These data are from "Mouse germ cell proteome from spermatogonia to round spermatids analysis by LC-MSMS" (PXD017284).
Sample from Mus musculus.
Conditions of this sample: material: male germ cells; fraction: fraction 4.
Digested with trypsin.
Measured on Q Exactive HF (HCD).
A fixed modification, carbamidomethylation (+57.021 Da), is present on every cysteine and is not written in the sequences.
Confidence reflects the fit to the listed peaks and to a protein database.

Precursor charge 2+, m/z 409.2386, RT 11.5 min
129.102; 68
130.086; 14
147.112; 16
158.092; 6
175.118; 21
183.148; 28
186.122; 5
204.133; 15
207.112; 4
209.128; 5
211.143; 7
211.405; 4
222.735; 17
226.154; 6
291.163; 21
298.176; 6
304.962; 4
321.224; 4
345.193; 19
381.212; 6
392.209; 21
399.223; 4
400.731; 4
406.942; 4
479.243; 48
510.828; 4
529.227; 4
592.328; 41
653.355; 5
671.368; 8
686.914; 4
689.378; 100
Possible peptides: {"KPLSTSGK": "99%"}
Mods: none
Monoisotopic mass: 816.4705 Da
Precursor error: -9.6 ppm
Explained intensity: 85%
Bonds covered: 7 of 7
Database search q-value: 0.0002
Species: Mus musculus
Peak annotations:
147.112	y1
204.133	y2
291.163	y3
392.209	y4
479.243	y5
592.328	y6
689.378	y7
345.193	y7++
226.154	b2
671.368	b7
129.102	y1-H2O
130.086	y1-NH3
186.122	y2-H2O
209.128	b2-NH3
321.224	b3-H2O
653.355	b7-H2O
400.731	prec-NH3++
183.148	internal PL-CO
211.143	internal PL
298.176	internal PLS
399.223	internal PLST